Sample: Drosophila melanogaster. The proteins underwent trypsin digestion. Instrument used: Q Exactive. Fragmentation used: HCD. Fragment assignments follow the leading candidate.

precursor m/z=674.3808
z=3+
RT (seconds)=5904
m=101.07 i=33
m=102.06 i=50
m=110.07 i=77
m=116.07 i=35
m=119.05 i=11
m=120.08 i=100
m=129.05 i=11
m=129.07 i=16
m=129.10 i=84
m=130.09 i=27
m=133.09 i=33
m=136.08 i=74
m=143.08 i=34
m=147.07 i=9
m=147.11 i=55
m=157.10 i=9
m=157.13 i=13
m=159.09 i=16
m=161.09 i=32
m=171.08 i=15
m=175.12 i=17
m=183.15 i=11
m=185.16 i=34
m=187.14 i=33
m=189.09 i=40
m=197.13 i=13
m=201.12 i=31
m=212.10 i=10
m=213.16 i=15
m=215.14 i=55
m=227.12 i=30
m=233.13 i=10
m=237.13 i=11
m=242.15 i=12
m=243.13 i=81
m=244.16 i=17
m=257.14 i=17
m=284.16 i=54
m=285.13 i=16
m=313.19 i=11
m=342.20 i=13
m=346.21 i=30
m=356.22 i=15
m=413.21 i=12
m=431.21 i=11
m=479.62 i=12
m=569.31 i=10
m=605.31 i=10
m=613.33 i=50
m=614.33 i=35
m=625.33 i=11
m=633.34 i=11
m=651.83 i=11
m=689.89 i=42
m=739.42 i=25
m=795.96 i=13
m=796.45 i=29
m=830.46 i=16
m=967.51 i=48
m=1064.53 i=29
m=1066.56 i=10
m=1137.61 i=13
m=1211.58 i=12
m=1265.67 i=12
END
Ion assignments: 147.11: y1 +K; 346.21: y3 +AQ; 830.46: y7; 967.51: y8 +H; 1066.56: y9 +V; 1137.61: y10 +A; 569.31: y10^2+; 1265.67: y11 +Q; 633.34: y11^2+; 689.89: y12^2+ +L; 739.42: y13^2+ +V; 795.96: y14^2+ +I; 189.09: b2 +ST; 431.21: b4 +LE; 129.10: y1-H2O; 130.09: y1-NH3; 342.20: y6-H2O^2+; 171.08: b2-H2O; 284.16: b3-H2O; 413.21: b4-H2O; 161.09: a2; 313.19: internal LQA; 101.07: imm(Q); 102.06: imm(E); 110.07: imm(H)
Top hit: STLEIVLQAVHELELAQK
Posterior probability: 99%
Molecular formula: C90H153N23O29 | Calculated mass: 2020.1205 Da | Share of listed intensity explained: 43% | Cleavages seen: 11 of 17 | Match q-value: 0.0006 | Protein: Ctr9, isoform A (Ctr9, Q7K0X3) | Location: 774-791 | Residues the ladder does not order: S1-T2, L3-E4, E12-L15, A16-Q17